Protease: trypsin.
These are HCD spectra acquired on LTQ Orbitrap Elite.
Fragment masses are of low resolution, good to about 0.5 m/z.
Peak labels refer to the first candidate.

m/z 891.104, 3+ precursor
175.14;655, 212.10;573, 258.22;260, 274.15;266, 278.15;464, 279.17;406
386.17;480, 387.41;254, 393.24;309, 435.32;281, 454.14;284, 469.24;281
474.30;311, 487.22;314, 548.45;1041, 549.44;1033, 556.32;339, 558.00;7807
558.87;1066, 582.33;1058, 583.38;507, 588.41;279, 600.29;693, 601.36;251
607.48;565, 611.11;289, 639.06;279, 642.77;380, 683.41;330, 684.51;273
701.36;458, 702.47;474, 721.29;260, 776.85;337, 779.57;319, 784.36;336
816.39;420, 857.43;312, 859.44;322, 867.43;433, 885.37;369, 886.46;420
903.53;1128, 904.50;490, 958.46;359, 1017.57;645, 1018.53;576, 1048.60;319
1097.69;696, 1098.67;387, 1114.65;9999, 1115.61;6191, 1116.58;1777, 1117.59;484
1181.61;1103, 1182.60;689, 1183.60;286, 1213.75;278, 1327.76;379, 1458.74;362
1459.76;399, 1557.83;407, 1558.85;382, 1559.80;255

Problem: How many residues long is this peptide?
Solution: 24 amino acid residues.

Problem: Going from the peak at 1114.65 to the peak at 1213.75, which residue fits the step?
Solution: They sit 99.10 apart, and that matches valine (V) (residue mass 99.07).

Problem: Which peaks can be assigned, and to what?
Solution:
ion	m/z
y1 +R	175.14
y2 +V	274.15
y4 +SL	474.30
y5 +N	588.41
y6 +N	702.47
y7 +N	816.39
y9 +NS	1017.57
y10 +P	1114.65
y10 2+	558.00
y11 +V	1213.75
y11 2+	607.48
y12 +N	1327.76
b3 +TGV	258.22
b4 +Q	386.17
b5 +T	487.22
b6 +L	600.29
b7 +T	701.36
b11	1181.61
b13 +YN	1458.74
b14 +V	1557.83
b14 2+	779.57
b5-H2O	469.24
b6-H2O	582.33
b7-H2O	683.41
b10-H2O	1048.60
y8 or b9	903.53
b6 13C	601.36
y10 13C	1115.61
b11 13C	1182.60
b13 13C	1459.76
b14 13C	1558.85

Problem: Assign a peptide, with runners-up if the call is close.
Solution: TGVQTLTTTYDYNVPNSNNNSLVR (99%)

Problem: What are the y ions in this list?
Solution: y1, y2, y4, y5, y6, y7, y9, y10, y11 and y12.